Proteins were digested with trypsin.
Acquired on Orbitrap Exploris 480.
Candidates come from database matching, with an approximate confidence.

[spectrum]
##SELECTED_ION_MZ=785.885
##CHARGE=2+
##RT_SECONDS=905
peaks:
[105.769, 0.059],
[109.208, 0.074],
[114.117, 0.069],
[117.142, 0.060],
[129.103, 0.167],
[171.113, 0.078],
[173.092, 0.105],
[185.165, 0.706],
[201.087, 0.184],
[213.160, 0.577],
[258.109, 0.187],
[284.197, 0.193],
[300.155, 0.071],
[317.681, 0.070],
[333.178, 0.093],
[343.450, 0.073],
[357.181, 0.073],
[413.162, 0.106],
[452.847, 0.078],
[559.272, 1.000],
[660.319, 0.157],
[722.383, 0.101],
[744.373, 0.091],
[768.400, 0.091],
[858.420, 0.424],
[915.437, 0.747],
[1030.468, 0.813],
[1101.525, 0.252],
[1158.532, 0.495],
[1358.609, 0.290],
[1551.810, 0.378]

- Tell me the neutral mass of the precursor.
  Neutral mass = 2 × (m/z − 1.00728) = 1569.755 Da.

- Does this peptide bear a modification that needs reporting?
  Yes, it bears deamidation on N7.

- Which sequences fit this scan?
  IVAEGAN(deam)GPTTPEADK
Confidence: 99%

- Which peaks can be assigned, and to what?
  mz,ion
129.10,y1-H2O
171.11,VA internal
173.09,AE-CO internal
185.17,a2
201.09,AE internal
213.16,b2
258.11,AEG internal
284.20,b3
300.16,VAE internal
333.18,y3
559.27,y5
660.32,y6
858.42,y8
915.44,y9
1030.47,y10
1158.53,y12
1358.61,y14